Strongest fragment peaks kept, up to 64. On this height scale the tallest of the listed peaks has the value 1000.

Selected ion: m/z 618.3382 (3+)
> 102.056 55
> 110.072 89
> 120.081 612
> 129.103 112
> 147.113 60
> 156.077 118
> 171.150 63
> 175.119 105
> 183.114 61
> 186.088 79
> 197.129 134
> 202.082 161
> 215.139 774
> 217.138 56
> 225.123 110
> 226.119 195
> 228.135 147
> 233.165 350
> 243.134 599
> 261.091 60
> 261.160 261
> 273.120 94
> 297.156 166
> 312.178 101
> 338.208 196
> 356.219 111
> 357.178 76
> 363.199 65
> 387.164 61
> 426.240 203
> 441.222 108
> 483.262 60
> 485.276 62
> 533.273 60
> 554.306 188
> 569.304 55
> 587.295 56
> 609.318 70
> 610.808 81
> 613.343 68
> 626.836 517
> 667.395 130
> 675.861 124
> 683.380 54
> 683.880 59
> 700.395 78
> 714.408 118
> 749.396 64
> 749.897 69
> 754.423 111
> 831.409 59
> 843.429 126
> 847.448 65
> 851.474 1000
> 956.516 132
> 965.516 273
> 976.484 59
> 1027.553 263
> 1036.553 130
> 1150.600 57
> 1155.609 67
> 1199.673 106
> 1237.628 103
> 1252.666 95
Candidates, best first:
#1 ELLFLSNANPSLLERH	99%
Modifications: none; Chemical formula: C83H133N23O25; Explained intensity: 66%; Taxon: Homo sapiens; Neutral mass: 1851.993 Da; Residues whose order the peaks leave open: E1-L2
Identified fragments:
102.056  a1+
110.072  immonium H
120.081  immonium F
156.077  y1+
186.088  int. NA
202.082  int. SN
215.139  a2+
225.123  b2-H2O+
233.165  int. LF-CO
243.134  b2+
261.160  int. LF
273.120  int. SNA
312.178  y2+
338.208  b3-H2O+
356.219  b3+
387.164  int. SNAN
426.240  y7++
441.222  y3+
483.262  y8++
485.276  b4-H2O+
554.306  y4+
610.808  y11-NH3++
667.395  y5+
675.861  y12++
749.396  y13++
749.897  y13++ isotope
754.423  y6+
851.474  y7+
965.516  y8+
1036.553  y9+
1150.600  y10+
1237.628  y11+
Likely also present: GGLEMLPQALETHLTSR, charge 3, m/z 618.32; its peaks: y1+ 175.119, b3+ 228.135, b4+ 357.178, y3+ 363.199, y5+ 613.343, y7+ 843.429, y8+ 956.516, y9+ 1027.553, y10+ 1155.609, y11+ 1252.666

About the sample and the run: In terms of species, the sample is from Homo sapiens. Recorded for this sample: material: bladder tissue; method: LC-MS/MS, Q Exactive HF. Fragmentation mode: HCD.